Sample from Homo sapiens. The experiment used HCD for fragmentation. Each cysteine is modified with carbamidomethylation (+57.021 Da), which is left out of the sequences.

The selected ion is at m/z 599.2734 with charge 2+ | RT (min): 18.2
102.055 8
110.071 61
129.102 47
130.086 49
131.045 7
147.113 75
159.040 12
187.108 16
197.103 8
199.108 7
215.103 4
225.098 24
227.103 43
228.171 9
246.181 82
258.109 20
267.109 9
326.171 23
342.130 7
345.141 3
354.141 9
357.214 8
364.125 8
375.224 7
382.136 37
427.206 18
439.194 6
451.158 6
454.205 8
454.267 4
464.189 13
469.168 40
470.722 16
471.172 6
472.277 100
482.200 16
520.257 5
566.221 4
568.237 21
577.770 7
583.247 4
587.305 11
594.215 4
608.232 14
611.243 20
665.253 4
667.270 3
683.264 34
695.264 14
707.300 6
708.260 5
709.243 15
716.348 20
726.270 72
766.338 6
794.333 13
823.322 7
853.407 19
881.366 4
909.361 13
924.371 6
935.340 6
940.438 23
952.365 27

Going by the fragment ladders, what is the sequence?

The 2+ precursor at m/z 599.2734 corresponds to a neutral mass of 1196.532 Da.

Series: y; read from: C-terminus; start: water plus a proton (19.018):
y1 147.113: +128.095 = K
y2 246.181: +99.068 = V
y3 375.224: +129.043 = E
y4 472.277: +97.053 = P
y5 587.305: +115.028 = D
y6 716.348: +129.043 = E
y7 853.407: +137.059 = H
y8 940.438: +87.031 = S
From the end of the y ladder to the whole peptide (MH+): 257.10 = a mass that would fit A + W, or C(+57.02) + P, or E + Q

For the b series, read from the N-terminus and start from a proton (1.007):
b1 159.040: +158.033 = D with the terminal +43.01
b2 258.109: +99.069 = V
b3 345.141: +87.032 = S
b4 482.200: +137.059 = H
b5 611.243: +129.043 = E
b6 726.270: +115.027 = D
b7 823.322: +97.052 = P
b8 952.365: +129.043 = E
Mass difference, last b ion to MH+ minus H2O: 227.16 = a mass that would fit K + V

The peptide [Carbamyl]-DVSHEDPEVK is the match, with a theoretical mass of 1196.531 Da.

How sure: secure, 99%
Fragment assignments: Imm-E = 102.055 | Imm-H = 110.071 | y1-H2O = 129.102 | y1-NH3 = 130.086 | a1 = 131.045 | y1 = 147.113 | b1 = 159.040 | internal VS = 187.108 | internal SH-CO = 197.103 | internal PE-CO = 199.108 | internal SH = 225.098 | internal PE = 227.103 | y2-H2O = 228.171 | y2 = 246.181 | b2 = 258.109 | internal HE = 267.109 | internal PEV = 326.171 | internal EDP = 342.130 | b3 = 345.141 | internal SHE = 354.141 | y3-H2O = 357.214 | internal HED-H2O = 364.125 | y3 = 375.224 | internal HED = 382.136 | y7++ = 427.206 | a4 = 454.205 | y4-H2O = 454.267 | b4-H2O = 464.189 | internal SHED = 469.168 | y8++ = 470.722 | internal EDPE = 471.172 | y4 = 472.277 | b4 = 482.200 | y9++ = 520.257 | a5 = 583.247 | y5 = 587.305 | b5 = 611.243 | b6-H2O = 708.260 | y6 = 716.348 | b6 = 726.270 | b7 = 823.322 | y7 = 853.407 | a8 = 924.371 | y8 = 940.438 | b8 = 952.365